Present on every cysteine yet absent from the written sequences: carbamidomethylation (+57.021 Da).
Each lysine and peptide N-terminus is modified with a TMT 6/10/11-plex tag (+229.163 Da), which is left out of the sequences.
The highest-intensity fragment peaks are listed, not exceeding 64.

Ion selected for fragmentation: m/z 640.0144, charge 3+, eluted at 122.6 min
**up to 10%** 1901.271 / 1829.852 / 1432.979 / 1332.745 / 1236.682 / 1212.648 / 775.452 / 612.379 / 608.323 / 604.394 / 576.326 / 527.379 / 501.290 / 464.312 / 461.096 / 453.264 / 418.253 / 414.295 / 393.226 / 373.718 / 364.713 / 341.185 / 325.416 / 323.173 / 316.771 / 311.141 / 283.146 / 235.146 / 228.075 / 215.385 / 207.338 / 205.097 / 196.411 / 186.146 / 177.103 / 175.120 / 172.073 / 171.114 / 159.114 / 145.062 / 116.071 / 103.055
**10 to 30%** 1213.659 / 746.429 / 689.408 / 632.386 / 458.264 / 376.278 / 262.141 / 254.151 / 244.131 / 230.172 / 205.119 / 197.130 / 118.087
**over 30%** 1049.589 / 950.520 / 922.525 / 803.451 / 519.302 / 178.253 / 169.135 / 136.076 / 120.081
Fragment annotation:
* 118.087 = y1
* 205.119 = y2
* 262.141 = y3
* 458.264 = y5
* 418.253 = b2
* 519.302 = b3
* 632.386 = b4
* 689.408 = b5
* 746.429 = b6
* 803.451 = b7
* 950.520 = b8
* 1049.589 = b9
* 1212.648 = b10
* 244.131 = y3-H2O
* 501.290 = b3-H2O
* 604.394 = a4
* 775.452 = a7
* 922.525 = a8
* 145.062 = GS internal
* 169.135 = PV-CO internal
* 171.114 = LG internal
* 172.073 = GGG internal
* 177.103 = GF-CO internal
* 197.130 = PV internal
* 205.097 = GF internal
* 254.151 = PVG internal
* 283.146 = YF-CO internal
* 311.141 = YF internal
* 341.185 = PVGS internal
* 120.081 = imm(F)
* 136.076 = imm(Y)
* 230.172 = intact tag
What it could be:
1. TSTLGGGFVYFTPVGSV (near certain, 99%)
Modifications: only the fixed ones
Elemental formula: C87[13C]4H137N18[15N]O26
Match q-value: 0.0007
Protein match: Peptidase C39-like domain-containing protein (Dhaf_4029, B8FT23)
Location: 197-213
Order not shown by the fragments: T1-S2, F11-T12, P13-V14

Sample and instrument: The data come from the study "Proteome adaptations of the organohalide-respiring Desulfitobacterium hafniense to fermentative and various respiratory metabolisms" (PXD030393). The sample originates from Desulfitobacterium hafniense DCB-2. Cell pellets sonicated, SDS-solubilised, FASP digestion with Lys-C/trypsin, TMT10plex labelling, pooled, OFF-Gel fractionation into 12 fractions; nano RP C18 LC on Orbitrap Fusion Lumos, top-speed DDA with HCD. Recorded for this sample: strain: DCB-2; material: cells; extract: OFF-Gel peptide fraction; fraction: 07. The proteins underwent trypsin digestion. Instrument: Orbitrap Fusion Lumos (fragmentation by HCD).